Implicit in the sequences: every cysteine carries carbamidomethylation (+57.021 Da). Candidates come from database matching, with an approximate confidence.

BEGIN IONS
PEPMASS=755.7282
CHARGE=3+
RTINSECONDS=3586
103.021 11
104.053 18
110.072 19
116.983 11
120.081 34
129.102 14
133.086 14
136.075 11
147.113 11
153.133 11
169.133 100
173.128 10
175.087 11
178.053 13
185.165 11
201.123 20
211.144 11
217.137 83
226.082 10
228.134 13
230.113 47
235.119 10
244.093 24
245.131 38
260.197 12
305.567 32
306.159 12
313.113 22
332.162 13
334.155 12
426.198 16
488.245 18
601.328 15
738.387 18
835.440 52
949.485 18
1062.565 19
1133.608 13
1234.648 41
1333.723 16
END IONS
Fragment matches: 104.053 [imm. M], 110.072 [imm. H], 136.075 [imm. Y], 153.133 [y_1], 173.128 [int(SL-CO)], 201.123 [int(SL)], 217.137 [a_2], 226.082 [int(NE-H2O)], 228.134 [int(LN)], 235.119 [int(PH)], 244.093 [int(NE)], 245.131 [b_2], 332.162 [int(SLM)], 488.245 [y_4], 601.328 [y_5], 738.387 [y_6], 835.440 [y_7], 949.485 [y_8], 1062.565 [y_9], 1133.608 [y_10], 1234.648 [y_11], 1333.723 [y_12]
Peptide call: LMNESLMLVTALNPHIGYDK[Label:13C(6)], probability 99%
Calculated mass: 2264.1640 Da
Precursor mass error: -0.6 ppm
Measured neutral mass: 2264.163 Da

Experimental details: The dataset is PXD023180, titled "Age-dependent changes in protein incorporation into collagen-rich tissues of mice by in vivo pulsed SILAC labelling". Species: Mus musculus. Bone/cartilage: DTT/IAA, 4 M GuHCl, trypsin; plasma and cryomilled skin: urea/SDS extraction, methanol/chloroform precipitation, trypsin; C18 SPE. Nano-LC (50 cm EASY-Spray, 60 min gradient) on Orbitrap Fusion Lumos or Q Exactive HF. The protease used was trypsin. Fragmentation used: HCD.